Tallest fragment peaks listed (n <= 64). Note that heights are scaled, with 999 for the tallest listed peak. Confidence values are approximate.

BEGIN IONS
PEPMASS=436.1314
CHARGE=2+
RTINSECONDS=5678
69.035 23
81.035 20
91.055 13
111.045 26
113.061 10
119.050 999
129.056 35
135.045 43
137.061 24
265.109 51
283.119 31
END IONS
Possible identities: unidentified
Precursor neutral mass: 870.248 Da

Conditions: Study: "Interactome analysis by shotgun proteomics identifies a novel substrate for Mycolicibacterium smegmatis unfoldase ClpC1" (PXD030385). The origin of the sample is Mycolicibacterium smegmatis MC2 155. The sample: strain: MC2155; treatment: anti-FLAG co-immunoprecipitation. Peptides were produced with trypsin as the protease. Run on Q Exactive.